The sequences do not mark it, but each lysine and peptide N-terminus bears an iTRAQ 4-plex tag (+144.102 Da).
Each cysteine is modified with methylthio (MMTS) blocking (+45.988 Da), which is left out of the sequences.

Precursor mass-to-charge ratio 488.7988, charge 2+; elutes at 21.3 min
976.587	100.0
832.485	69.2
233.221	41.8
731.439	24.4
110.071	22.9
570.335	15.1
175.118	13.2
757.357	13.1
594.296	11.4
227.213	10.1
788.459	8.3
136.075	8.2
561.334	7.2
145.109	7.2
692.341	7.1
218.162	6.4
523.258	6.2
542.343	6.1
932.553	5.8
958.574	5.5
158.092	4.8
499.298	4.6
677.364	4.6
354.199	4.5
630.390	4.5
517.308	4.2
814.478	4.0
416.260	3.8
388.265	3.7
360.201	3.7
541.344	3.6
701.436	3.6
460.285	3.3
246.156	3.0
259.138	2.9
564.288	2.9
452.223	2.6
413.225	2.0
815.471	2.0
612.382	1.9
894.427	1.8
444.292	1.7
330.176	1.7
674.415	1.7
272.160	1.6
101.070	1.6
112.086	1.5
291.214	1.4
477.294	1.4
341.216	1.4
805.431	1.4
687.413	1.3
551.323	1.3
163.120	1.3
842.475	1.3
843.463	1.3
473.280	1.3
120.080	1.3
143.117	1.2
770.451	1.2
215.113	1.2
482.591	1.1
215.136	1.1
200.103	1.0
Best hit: SAITITAR
Match confidence: toss-up, 60%
Alternatives: SAIITTAR - long shot, 15%
Marked peaks under the best match: 112.09 is imm R-17 | 145.11 is cleaved tag | 158.09 is y1-17 | 175.12 is y1 | 246.16 is y2 | 330.18 is y3-17 | 388.27 is a3 | 416.26 is b3 | 460.29 is y4 | 499.30 is b4-18 | 517.31 is b4 | 561.33 is y5 | 612.38 is b5-18 | 630.39 is b5 | 674.42 is y6 | 731.44 is b6 | 976.59 is precursor
Apparently also in the isolation window: NTPLHYAAGYGR, charge 3, m/z 488.59; its peaks: 360.20 is b2 | 452.22 is y4 | 523.26 is y5 | 570.34 is b4 | 594.30 is y6 | 757.36 is y7

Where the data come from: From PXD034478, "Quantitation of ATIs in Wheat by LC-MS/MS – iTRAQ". The study's record names Triticum aestivum and Triticum turgidum subsp. durum. The sample: material: wholemeal flour (grain); extract: total extractable protein (50% 1-propanol, Tris-HCl, DTT), tryptic peptides; itraq mix: control cultivar (114, 116) and ATI-silenced line (115, 117). Proteolysis was carried out with trypsin. Recorded on Q Exactive HF.